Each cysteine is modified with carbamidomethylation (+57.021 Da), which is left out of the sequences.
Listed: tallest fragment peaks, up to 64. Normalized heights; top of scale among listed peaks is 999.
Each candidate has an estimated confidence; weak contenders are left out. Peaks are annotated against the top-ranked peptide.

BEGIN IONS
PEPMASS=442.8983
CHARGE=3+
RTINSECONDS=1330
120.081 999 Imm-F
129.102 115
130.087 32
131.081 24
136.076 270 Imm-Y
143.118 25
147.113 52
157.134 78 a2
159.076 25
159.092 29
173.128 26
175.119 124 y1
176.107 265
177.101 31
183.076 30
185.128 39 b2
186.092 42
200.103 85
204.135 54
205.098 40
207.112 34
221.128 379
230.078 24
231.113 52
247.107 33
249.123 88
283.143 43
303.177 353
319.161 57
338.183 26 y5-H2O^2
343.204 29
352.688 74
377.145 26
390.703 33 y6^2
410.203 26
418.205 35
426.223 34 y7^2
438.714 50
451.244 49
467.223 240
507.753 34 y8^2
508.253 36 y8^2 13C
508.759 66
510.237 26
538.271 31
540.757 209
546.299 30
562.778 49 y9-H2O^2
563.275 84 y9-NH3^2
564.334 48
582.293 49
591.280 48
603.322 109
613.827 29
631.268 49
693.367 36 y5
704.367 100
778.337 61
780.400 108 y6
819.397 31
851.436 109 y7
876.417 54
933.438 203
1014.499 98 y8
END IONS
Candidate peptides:
* IAQYASEFNKR: very strong
Modified residues: none
Monoisotopic mass: 1325.6728 Da
Precursor error: +0.2 ppm
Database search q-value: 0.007
Precursor neutral mass: 1325.673 Da

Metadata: The protein sample was treated with trypsin for digestion. Recorded with HCD fragmentation (instrument: Q Exactive HF).